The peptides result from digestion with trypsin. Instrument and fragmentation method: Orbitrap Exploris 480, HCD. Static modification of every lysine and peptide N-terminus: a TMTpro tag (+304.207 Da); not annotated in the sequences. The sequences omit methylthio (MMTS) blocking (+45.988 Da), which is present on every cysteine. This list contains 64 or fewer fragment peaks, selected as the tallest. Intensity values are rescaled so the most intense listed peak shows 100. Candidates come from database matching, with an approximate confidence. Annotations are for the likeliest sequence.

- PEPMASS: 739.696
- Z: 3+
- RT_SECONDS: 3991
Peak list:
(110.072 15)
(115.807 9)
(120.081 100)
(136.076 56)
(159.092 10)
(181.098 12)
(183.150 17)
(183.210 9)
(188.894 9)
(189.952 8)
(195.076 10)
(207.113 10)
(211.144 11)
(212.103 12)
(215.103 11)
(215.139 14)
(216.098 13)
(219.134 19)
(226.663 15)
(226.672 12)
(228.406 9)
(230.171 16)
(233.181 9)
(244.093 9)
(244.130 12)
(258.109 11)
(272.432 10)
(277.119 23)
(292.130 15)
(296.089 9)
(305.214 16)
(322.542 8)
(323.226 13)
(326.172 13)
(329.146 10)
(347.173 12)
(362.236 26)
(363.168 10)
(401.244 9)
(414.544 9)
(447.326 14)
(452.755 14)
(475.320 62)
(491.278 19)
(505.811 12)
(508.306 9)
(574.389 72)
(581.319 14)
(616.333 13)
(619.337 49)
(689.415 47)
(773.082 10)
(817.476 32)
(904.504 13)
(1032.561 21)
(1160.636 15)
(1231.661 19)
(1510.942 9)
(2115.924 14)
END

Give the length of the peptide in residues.
It has 17 residues.

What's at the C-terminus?
Serine (S)

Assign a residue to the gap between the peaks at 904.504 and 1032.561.
The gap comes to 128.057. The residue that fits is glutamine (Q), residue mass 128.059.

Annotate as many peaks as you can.
- y2 +IS, 219.134
- b1 +G, 362.236
- b2 +I, 475.320
- b3 +V, 574.389
- b4 +D, 689.415
- b5 +Q, 817.476
- b6 +S, 904.504
- b7 +Q, 1032.561
- b9 +QA, 1231.661
- a2, 447.326
- VD internal, 215.103
- QS internal, 216.098
- DQ internal, 244.093
- QE internal, 258.109
- FE internal, 277.119
- YQ internal, 292.130
- QEA internal, 329.146
- QAY internal, 363.168
- imm. F, 120.081
- imm. Y, 136.076
- intact tag, 305.214

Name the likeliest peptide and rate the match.
1. GIVDQSQQAYQEAFEIS, 90%

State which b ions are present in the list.
b1, b2, b3, b4, b5, b6, b7 and b9.

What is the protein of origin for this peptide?
14-3-3 protein zeta/delta (YWHAZ, P63104), residues 140 to 156.

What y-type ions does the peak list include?
y2.